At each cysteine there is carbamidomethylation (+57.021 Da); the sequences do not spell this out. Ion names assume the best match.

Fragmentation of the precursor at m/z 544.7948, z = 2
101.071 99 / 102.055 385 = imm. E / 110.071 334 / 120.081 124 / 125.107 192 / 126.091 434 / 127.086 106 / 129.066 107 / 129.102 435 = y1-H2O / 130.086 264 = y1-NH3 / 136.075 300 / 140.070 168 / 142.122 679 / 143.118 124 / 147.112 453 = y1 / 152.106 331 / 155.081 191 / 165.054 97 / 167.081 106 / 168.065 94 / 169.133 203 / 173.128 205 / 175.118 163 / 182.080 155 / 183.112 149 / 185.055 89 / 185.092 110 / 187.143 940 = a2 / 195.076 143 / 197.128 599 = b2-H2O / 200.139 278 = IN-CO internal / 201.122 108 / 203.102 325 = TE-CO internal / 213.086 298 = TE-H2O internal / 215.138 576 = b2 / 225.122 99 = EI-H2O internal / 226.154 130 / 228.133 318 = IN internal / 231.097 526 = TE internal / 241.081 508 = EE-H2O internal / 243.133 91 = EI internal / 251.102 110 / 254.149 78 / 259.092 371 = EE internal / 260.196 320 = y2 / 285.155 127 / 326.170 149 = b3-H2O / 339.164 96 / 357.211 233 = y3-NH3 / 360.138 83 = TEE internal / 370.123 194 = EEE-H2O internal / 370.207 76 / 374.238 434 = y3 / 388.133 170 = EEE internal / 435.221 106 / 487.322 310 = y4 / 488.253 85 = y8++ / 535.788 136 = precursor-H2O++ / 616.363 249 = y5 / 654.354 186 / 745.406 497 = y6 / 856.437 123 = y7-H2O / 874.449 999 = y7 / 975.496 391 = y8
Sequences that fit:
- LTEEEINLK (confident)
Elemental formula: C47H81N11O18
Monoisotopic mass: 1087.5761 Da
Share of listed intensity explained: 65%
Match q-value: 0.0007
Measured neutral mass: 1087.575 Da
Order not fixed by the main ion series: none

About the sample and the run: Organism of origin: Brugia malayi. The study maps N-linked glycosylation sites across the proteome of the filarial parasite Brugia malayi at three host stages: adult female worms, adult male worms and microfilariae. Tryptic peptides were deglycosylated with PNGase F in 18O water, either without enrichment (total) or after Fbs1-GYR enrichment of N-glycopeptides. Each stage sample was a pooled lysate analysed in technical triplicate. Protease used: trypsin. Acquisition details: instrument Q Exactive, fragmentation HCD.